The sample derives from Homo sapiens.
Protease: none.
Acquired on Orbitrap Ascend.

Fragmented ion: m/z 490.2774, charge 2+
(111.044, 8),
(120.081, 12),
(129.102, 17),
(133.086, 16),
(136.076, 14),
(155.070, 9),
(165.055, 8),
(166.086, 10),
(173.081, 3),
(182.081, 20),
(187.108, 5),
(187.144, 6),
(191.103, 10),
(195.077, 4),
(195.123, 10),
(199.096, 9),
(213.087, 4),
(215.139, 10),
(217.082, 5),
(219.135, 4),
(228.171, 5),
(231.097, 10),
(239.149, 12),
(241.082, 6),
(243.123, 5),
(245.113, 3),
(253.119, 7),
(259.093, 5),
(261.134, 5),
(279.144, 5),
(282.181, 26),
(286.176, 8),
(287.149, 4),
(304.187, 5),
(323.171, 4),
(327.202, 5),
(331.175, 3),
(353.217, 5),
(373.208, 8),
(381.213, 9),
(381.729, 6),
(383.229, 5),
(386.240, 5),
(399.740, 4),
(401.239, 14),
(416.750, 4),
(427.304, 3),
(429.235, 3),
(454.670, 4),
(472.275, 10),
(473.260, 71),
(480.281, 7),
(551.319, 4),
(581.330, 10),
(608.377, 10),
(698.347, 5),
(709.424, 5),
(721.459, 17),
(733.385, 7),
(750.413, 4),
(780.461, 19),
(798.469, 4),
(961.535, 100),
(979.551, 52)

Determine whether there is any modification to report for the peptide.
No.

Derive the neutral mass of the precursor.
978.540 Da, from (m/z − 1.00728) × 2.

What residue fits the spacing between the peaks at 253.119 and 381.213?
Difference 128.094, in line with lysine (K) (residue mass 128.095).

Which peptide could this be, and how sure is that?
#1 EELKVKAY | 99%

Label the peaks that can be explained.
136.076  immonium Y
182.081  y1
231.097  a2
241.082  b2-H2O
253.119  y2
259.093  b2
381.213  y3
399.740  b7 2+
416.750  y7-H2O 2+
427.304  int. KVKA
480.281  y4
581.330  b5-H2O
608.377  y5
709.424  b6-H2O
721.459  y6
780.461  b7-H2O
798.469  b7
979.551  prec

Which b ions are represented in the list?
b2 and b7.

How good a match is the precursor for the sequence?
The calculated m/z comes out at 490.2766, for an error of +1.7 ppm.

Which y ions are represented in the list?
y1, y2, y3, y4, y5 and y6.